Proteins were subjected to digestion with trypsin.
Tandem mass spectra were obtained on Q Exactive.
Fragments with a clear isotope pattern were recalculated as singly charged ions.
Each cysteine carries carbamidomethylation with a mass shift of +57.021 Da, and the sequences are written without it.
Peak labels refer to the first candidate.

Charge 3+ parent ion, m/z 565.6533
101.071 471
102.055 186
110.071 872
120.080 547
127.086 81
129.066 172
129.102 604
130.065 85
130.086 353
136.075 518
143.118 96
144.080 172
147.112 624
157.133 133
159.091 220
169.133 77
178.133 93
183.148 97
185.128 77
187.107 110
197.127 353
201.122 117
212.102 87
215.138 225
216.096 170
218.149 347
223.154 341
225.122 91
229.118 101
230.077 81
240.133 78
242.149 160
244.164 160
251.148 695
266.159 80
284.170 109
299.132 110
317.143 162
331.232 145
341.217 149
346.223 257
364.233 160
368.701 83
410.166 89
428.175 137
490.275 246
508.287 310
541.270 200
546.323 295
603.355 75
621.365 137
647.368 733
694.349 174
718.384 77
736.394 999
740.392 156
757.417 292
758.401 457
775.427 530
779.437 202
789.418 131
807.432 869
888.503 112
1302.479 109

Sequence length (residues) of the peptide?
Number of residues: 16.

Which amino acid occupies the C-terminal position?
Lysine, symbol K.

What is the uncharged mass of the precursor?
The expression (m/z − 1.00728) × 3 evaluates to 1693.938 Da.

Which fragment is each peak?
147.112 (y1 +K) | 218.149 (y2 +A) | 331.232 (y3 +L) | 546.323 (y5 +SQ) | 647.368 (y6 +T) | 775.427 (y7 +Q) | 888.503 (y8 +L) | 779.437 (y15²⁺) | 251.148 (b2 +HL) | 364.233 (b3 +I) | 508.287 (b5 +GS) | 621.365 (b6 +L) | 736.394 (b7 +D) | 368.701 (b7²⁺) | 807.432 (b8 +A) | 129.102 (y1-H2O) | 130.086 (y1-NH3) | 201.122 (y2-NH3) | 757.417 (y7-H2O) | 758.401 (y7-NH3) | 346.223 (b3-H2O) | 490.275 (b5-H2O) | 603.355 (b6-H2O) | 718.384 (b7-H2O) | 789.418 (b8-H2O) | 223.154 (a2) | 157.133 (AL-CO internal) | 185.128 (AL internal) | 216.096 (SQ internal) | 229.118 (LD internal) | 242.149 (LQ internal) | 299.132 (QTS-H2O internal) | 317.143 (QTS internal) | 101.071 (imm. Q) | 110.071 (imm. H)

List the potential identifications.
HLIGSLDALQTSQLAK (confidence 99%)

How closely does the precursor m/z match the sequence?
Error in ppm: +1.1 (calculated m/z 565.6527).

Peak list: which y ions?
y1, y2, y3, y5, y6, y7, y8 and y15.

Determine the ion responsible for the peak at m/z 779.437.
m/z 779.437 = y15²⁺; the last 15 residues (LIGSLDALQTSQLAK), charge 2+.

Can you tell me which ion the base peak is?
At m/z 736.394 the ion is b7, which denotes the first 7 residues (HLIGSLD), charge 1+.